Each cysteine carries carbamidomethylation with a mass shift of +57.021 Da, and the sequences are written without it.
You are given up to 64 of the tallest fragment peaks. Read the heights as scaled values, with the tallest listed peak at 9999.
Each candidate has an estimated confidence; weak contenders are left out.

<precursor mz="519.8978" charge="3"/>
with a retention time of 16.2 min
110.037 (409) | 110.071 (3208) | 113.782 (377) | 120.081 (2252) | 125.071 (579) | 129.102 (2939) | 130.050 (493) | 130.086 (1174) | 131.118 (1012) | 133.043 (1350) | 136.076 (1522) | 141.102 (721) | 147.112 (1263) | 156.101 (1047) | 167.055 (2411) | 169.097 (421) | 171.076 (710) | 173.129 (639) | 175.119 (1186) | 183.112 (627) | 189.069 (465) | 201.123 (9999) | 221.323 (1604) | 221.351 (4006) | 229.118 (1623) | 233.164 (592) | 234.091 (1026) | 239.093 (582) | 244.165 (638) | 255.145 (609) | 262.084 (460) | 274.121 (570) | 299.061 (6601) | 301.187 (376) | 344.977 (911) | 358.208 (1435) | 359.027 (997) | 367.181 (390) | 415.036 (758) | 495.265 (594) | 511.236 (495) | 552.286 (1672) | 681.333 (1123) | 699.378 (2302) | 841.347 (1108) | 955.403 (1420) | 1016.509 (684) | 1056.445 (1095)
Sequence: DIICTNCEGHGGPK
Confidence: 0.99
Close rivals: n/a
Mods: only the fixed ones; Elemental formula: C62H100N20O23S2; Matched intensity: 44%; Cleavages seen: 10 of 13; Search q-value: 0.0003; Neutral mass: 1556.672 Da
Labelled peaks: 110.071: immonium H, 129.102: y1-H2O, 130.086: y1-NH3, 133.043: immonium C(cam), 147.112: y1, 201.123: a2, 229.118: b2, 244.165: y2, 301.187: y3, 358.208: y4, 495.265: y5, 552.286: y6, 681.333: y7, 955.403: y9, 1056.445: y10

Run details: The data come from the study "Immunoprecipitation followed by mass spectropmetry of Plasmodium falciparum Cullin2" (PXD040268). The biological source of the sample is Plasmodium falciparum 3D7. Saponin-isolated parasites lysed in NP-40 buffer, anti-HA immunoprecipitation with protein A/G beads, SDS elution, in-gel stacking, trypsin digestion; LC-MS/MS on Q Exactive HF with HCD fragmentation. Experimental condition: material: asexual blood-stage parasites (saponin-isolated); genotype: PfCullin-2-cDDHA knock-in (HA-tagged); treatment: bait PfCullin-2-HA; extract: anti-HA immunoprecipitate. Digestion of the proteins employed trypsin. Data were collected with HCD fragmentation on Q Exactive HF.